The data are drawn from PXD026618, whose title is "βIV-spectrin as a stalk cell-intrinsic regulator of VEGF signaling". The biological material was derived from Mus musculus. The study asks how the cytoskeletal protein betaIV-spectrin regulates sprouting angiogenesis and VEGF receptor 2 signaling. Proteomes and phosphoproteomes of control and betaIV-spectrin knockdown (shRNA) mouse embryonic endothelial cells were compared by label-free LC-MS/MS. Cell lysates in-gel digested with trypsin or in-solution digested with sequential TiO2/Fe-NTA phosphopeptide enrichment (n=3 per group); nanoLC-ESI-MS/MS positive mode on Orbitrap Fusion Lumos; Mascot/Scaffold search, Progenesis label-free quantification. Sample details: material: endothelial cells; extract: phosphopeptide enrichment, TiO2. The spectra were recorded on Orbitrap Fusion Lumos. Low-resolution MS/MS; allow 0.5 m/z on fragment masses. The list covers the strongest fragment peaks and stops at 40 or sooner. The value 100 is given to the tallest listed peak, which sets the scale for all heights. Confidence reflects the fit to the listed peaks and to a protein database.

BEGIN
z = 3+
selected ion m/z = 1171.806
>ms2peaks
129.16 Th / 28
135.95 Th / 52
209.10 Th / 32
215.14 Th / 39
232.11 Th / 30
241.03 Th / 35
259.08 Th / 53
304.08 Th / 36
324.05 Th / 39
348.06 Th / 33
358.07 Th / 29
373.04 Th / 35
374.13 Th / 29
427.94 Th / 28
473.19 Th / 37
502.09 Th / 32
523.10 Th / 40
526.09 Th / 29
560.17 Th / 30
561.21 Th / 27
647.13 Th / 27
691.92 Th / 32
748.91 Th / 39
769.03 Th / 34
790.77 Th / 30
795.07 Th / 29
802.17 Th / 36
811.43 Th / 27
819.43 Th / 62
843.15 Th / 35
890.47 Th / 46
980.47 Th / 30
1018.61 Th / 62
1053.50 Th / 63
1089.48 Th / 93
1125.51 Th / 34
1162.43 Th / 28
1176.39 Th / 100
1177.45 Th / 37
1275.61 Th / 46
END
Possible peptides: not identified
Neutral mass: 3512.396 Da